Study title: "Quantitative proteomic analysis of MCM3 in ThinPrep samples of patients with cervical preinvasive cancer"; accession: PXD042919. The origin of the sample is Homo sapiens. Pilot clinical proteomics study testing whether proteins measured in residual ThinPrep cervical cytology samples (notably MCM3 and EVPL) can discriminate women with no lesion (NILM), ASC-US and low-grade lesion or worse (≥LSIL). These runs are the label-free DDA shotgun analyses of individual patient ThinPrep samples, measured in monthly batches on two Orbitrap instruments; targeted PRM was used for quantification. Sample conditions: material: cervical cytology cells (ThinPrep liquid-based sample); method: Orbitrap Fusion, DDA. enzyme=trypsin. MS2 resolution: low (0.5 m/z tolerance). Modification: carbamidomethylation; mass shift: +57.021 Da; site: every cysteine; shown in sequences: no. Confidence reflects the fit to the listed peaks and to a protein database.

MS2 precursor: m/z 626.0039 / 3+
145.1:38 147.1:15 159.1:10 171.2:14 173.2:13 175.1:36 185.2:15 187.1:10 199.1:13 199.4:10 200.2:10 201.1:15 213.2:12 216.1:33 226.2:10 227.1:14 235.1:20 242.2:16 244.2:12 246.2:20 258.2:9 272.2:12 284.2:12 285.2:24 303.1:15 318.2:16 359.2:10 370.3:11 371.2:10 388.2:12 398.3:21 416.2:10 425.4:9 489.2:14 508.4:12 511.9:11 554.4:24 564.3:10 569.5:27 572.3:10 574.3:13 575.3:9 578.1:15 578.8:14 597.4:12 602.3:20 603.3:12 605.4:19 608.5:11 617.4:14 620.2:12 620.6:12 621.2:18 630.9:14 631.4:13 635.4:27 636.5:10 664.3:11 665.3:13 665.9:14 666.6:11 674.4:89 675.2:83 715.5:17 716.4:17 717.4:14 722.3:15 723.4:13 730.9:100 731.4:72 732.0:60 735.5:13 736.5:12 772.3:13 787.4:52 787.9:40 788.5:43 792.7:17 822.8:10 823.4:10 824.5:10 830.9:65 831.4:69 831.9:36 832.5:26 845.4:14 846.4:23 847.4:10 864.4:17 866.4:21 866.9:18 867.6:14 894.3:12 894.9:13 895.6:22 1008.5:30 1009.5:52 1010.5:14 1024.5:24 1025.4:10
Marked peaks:
145.1,b(2)
175.1,y(1)
216.1,b(3)
285.2,b(4)-H2O
303.1,b(4)
398.3,b(5)-H2O
416.2,b(5)
425.4,y(3)
508.4,y(8)++
620.2,precursor-H2O+++
630.9,y(10)++
635.4,y(5)
636.5,y(5) isotope
674.4,y(11)++
730.9,y(12)++
772.3,y(6)
787.4,y(13)++
831.4,y(14)++
866.4,y(15)++
Top hit: SGASLLSNMSRHPLLHR (firm, 99%)
PTMs: none
Molecular formula: C79H134N28O23S
Mass error: +0.1 ppm
Matched intensity: 29%
Precursor neutral mass: 1874.990 Da
Residues the ladder does not order: S1-G2, N8-M9, S10-R11, P13-L14, L15-H16